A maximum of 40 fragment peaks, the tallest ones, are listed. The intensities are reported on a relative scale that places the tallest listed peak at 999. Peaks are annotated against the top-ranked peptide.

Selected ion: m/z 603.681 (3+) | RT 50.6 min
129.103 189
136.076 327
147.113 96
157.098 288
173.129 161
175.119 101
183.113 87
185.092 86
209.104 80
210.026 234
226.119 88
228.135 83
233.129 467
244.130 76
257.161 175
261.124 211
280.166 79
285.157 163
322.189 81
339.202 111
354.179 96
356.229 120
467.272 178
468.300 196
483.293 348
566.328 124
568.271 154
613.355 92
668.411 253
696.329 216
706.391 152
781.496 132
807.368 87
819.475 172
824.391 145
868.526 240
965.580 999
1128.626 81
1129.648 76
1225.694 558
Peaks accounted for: 147.113 [y1 +K], 468.300 [y4 +HAI], 668.411 [y6 +SI], 781.496 [y7 +I], 868.526 [y8 +S], 965.580 [y9 +P], 483.293 [y9++], 1225.694 [y11 +PY], 613.355 [y11++], 157.098 [b2 +VG], 228.135 [b3 +A], 285.157 [b4 +G], 566.328 [b7-H2O], 129.103 [a2], 257.161 [a4], 185.092 [PS internal], 209.104 [HA internal], 226.119 [GVS-H2O internal], 233.129 [PY-CO internal], 244.130 [GVS internal], 261.124 [PY internal], 322.189 [IHA internal], 136.076 [Imm-Y]
Proposed peptides: {"VGAGVSIPYPSISIHAIK": "near certain, 99%"}
Mods: none
Elemental formula: C84H137N21O23
Calculated monoisotopic mass: 1808.0196 Da
Share of listed intensity explained: 70%
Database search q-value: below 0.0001
Source protein: Protein LOT5 (FUG_LOCUS355937, A0A2H3FKS3)
Organism: Gibberella zeae
Neutral mass: 1808.021 Da
Residues whose order the peaks leave open: V1-G2, V5-I7, P8-Y9, S13-I14, H15-I17

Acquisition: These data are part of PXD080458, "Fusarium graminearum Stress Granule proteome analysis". Organism of origin: Fusarium graminearum. Conditions of this sample: extract: stress granule-enriched fraction. The digest was prepared with trypsin. Spectra from Q Exactive.